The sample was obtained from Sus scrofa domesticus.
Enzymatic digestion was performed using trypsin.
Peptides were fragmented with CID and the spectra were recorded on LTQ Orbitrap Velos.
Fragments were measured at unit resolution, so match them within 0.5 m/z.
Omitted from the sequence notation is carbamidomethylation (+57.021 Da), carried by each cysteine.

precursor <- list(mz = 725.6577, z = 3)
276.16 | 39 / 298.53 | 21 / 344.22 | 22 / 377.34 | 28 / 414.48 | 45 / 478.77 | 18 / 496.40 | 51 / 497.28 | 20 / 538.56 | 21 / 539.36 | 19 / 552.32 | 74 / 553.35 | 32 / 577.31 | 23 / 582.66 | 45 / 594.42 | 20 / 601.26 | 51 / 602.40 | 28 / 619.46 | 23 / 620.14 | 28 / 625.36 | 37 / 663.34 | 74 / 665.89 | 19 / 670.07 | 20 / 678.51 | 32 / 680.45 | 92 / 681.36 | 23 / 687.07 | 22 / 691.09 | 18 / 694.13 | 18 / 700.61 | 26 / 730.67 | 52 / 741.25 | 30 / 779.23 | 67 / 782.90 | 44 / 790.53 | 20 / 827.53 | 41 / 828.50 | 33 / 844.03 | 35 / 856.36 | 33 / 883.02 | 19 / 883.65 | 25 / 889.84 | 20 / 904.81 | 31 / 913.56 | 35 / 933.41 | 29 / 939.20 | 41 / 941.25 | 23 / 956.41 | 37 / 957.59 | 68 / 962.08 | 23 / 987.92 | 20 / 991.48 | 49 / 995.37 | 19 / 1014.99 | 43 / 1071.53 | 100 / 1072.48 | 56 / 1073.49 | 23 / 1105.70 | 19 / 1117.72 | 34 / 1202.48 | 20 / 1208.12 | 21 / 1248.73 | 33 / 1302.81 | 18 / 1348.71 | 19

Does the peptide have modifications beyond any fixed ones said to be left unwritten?
Yes - oxidation on M1.

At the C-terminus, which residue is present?
K (lysine).

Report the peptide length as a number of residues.
18 residues in total.

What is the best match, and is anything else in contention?
1. M[+15.9949]NDLEEKDIDEFQSNGFK [confident, 99%]

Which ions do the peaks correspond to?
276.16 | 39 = unassigned / 298.53 | 21 = unassigned / 344.22 | 22 = unassigned / 377.34 | 28 = unassigned / 414.48 | 45 = y7(2+) / 478.77 | 18 = y8(2+) / 496.40 | 51 = b8(2+) / 497.28 | 20 = unassigned / 538.56 | 21 = unassigned / 539.36 | 19 = unassigned / 552.32 | 74 = y5 / 553.35 | 32 = y5 iso1 / 577.31 | 23 = unassigned / 582.66 | 45 = unassigned / 594.42 | 20 = unassigned / 601.26 | 51 = b5-18 or b10-18(2+) / 602.40 | 28 = unassigned / 619.46 | 23 = unassigned / 620.14 | 28 = unassigned / 625.36 | 37 = unassigned / 663.34 | 74 = unassigned / 665.89 | 19 = b11-18(2+) / 670.07 | 20 = unassigned / 678.51 | 32 = unassigned / 680.45 | 92 = y6 / 681.36 | 23 = y6 iso1 / 687.07 | 22 = unassigned / 691.09 | 18 = unassigned / 694.13 | 18 = unassigned / 700.61 | 26 = unassigned / 730.67 | 52 = unassigned / 741.25 | 30 = unassigned / 779.23 | 67 = y13(2+) / 782.90 | 44 = unassigned / 790.53 | 20 = unassigned / 827.53 | 41 = y7 / 828.50 | 33 = unassigned / 844.03 | 35 = unassigned / 856.36 | 33 = b14(2+) / 883.02 | 19 = unassigned / 883.65 | 25 = unassigned / 889.84 | 20 = unassigned / 904.81 | 31 = unassigned / 913.56 | 35 = unassigned / 933.41 | 29 = unassigned / 939.20 | 41 = unassigned / 941.25 | 23 = b16(2+) / 956.41 | 37 = y8 / 957.59 | 68 = y16(2+) / 962.08 | 23 = unassigned / 987.92 | 20 = unassigned / 991.48 | 49 = b8 / 995.37 | 19 = unassigned / 1014.99 | 43 = unassigned / 1071.53 | 100 = y9 / 1072.48 | 56 = y9 iso1 / 1073.49 | 23 = unassigned / 1105.70 | 19 = unassigned / 1117.72 | 34 = unassigned / 1202.48 | 20 = unassigned / 1208.12 | 21 = unassigned / 1248.73 | 33 = unassigned / 1302.81 | 18 = unassigned / 1348.71 | 19 = b11

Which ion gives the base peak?
The peak at m/z 1071.53 belongs to y9, i.e. the last 9 residues (DEFQSNGFK), charge 1+.

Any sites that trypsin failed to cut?
1, namely after K7.

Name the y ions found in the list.
y5, y6, y7, y8, y9, y13 and y16.

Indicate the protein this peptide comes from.
UPAR/Ly6 domain-containing protein (A0A8D0KAB6), residues 36 to 53; the same sequence is also encoded elsewhere (other genes: 1).